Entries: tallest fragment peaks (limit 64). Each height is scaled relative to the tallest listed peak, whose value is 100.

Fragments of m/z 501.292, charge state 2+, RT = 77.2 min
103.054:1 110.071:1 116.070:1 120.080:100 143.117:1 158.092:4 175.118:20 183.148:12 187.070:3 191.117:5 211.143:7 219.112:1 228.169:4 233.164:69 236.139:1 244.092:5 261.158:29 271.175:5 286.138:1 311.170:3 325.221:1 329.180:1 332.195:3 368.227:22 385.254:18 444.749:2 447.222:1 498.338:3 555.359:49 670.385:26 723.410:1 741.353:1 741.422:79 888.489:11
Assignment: LFAN(deam)GLPLR
Chance of being right: 99%
Close rivals: none
Mods: deamidation on N4 | Calculated mass: 1000.5706 Da | Backbone bonds with an ion: 7 of 8 | Protein's organism: Brugia malayi | Neutral mass: 1000.569 Da
Fragment assignments:
immonium F: 120.080
y1-17: 158.092
y1: 175.118
internal LP-28: 183.148
internal AN(deam): 187.070
internal FA-28: 191.117
internal LP: 211.143
internal FA: 219.112
a2: 233.164
internal AN(deam)G: 244.092
b2: 261.158
y2-17: 271.175
internal N(deam)GL: 286.138
b3: 332.195
y3-17: 368.227
y3: 385.254
y8^2: 444.749
b4: 447.222
y4: 498.338
y5: 555.359
y6: 670.385
y7: 741.422
y8: 888.489

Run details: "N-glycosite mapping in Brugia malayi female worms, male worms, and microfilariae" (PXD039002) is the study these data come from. This one is from Brugia malayi. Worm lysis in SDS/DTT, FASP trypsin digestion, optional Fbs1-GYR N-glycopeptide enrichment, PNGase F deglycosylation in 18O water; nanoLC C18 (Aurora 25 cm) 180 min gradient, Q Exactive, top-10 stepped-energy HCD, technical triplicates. Recorded for this sample: material: whole worms; time: adult female; treatment: PNGase F deglycosylation in 18O water; extract: total tryptic peptides (no enrichment). Digestion was done with trypsin. Instrument: Q Exactive; fragmentation: HCD.